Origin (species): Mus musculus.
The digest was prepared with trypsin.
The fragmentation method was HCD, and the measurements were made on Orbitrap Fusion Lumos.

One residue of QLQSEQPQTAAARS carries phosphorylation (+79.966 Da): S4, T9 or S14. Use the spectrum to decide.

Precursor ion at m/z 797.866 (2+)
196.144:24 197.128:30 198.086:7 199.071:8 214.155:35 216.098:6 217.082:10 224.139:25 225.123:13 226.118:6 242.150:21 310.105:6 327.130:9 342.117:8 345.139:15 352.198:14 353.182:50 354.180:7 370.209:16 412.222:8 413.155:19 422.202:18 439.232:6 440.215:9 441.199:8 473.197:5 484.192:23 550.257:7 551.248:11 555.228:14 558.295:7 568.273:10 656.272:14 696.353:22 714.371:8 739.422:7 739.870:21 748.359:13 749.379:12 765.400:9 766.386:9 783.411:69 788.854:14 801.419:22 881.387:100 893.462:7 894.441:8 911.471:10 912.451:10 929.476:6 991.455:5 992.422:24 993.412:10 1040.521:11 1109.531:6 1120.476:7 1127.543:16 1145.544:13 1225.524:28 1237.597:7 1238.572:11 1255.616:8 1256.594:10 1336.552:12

It is on S14, making the peptide QLQSEQPQTAAARS(+79.97). S14 fits y3 at 413.155, y4 at 484.192 and y5 at 555.228; the alternative, T9, fails to. The signal assigned to y3 at 413.155, y4 at 484.192 and y8 at 881.387 is compatible with S14 and not with S4.

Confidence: 99%
Fragment matches: 881.387: y8, 783.411: y8-98, 353.182: b3-17, 214.155: a2, 1225.524: y11, 224.139: b2-18, 992.422: y9-17, 484.192: y4, 696.353: b13-18^2+, 242.150: b2, 413.155: y3, 1127.543: y11-98, 370.209: b3, 345.139: int(QSE), 788.854: p-18^2+, 656.272: y6, 352.198: b3-18, 555.228: y5, 225.123: b2-17, 1336.552: y12-17, 568.273: b5-18, 911.471: y9-98, 217.082: int(SE), 327.130: int(QSE-18), 440.215: b4-17, 199.071: int(SE-18), 1255.616: y12-98, 342.117: y2, 441.199: y8^2+, 354.180: int(QPQ), 1120.476: y10-18, 198.086: int(QS-18), 558.295: y6-98, 216.098: int(QS), 439.232: b4-18, 226.118: int(QP), 473.197: int(QSEQ)